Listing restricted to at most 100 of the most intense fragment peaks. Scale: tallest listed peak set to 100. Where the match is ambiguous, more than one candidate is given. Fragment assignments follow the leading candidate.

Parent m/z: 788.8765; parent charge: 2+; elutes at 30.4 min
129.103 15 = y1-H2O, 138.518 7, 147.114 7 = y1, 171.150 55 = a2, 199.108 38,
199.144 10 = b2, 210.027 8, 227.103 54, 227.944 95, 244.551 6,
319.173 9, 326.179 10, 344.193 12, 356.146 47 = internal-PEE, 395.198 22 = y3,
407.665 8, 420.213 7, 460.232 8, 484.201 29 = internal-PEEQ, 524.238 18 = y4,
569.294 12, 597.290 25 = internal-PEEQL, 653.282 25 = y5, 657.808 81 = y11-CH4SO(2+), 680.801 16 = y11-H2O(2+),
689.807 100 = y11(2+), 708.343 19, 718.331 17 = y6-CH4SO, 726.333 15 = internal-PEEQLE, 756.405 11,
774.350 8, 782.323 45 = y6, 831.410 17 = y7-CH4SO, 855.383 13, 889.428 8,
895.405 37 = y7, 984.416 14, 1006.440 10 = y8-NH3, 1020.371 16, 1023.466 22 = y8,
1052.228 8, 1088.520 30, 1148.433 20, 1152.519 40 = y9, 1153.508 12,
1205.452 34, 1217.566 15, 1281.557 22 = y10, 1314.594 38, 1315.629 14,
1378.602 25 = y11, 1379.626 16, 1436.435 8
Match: VVPEEQLEEETM(ox)K (near certain, 99%)
Modifications: oxidation on M12; Chemical formula: C66H109N15O27S; Precursor mass error: +2.9 ppm; Cleavages seen: 10 of 12; Measured neutral mass: 1575.738 Da; Order taken from the database: T11-M12

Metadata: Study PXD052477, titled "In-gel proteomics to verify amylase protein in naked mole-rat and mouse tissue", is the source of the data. Organisms in this study: Mus musculus and Heterocephalus glaber. The sample: extract: in-gel tryptic digest. The protein sample was treated with trypsin for digestion. Fragmentation was carried out by HCD, with Orbitrap Exploris 480 as the instrument.